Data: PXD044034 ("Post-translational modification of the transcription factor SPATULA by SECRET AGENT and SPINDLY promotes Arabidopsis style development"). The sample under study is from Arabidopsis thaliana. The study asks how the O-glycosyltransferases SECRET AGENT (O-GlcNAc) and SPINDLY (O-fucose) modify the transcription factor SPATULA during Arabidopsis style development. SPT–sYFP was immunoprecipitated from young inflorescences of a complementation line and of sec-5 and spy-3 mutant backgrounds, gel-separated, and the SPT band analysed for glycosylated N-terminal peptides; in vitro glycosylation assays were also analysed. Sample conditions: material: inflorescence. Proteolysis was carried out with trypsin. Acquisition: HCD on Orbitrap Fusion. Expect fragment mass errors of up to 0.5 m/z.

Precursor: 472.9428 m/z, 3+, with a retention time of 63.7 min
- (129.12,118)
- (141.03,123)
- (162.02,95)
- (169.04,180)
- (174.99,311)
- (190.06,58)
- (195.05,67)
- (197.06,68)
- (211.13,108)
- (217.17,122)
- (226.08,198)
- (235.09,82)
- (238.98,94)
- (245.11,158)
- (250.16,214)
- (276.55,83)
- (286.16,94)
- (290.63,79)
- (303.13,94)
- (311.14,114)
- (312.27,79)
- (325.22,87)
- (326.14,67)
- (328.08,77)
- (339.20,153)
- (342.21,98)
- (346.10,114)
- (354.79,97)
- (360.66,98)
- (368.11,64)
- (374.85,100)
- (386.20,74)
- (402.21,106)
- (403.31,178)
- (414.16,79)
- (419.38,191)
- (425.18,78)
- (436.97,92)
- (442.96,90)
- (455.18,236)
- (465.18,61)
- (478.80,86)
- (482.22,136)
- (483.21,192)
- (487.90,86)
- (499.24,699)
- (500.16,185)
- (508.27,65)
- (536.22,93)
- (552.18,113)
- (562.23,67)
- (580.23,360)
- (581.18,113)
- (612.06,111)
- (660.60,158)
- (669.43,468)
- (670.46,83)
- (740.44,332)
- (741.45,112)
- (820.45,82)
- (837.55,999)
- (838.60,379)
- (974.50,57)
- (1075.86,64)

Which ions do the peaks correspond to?
174.99 = y1, 303.13 = y2, 402.21 = y3, 499.24 = y4, 250.16 = y4^2+, 669.43 = y6, 740.44 = y7, 837.55 = y8, 419.38 = y8^2+, 974.50 = y9, 487.90 = y9^2+, 612.06 = y11^2+, 660.60 = y12^2+, 195.05 = b2, 342.21 = b3, 580.23 = b5, 290.63 = b5^2+, 339.20 = b6^2+, 374.85 = b7^2+, 403.31 = b8^2+, 508.27 = b10^2+, 286.16 = y2-17, 482.22 = y4-17, 820.45 = y8-17, 425.18 = b4-18, 562.23 = b5-18, 500.16 = y4 isotope, 581.18 = b5 isotope, 670.46 = y6 isotope, 741.45 = y7 isotope, 838.60 = y8 isotope

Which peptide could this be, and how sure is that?
PPFTHPAGLPVKR (prob. 99%)

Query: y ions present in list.
y1, y2, y3, y4, y6, y7, y8, y9, y11 and y12.

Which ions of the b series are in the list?
b2, b3, b5, b6, b7, b8 and b10.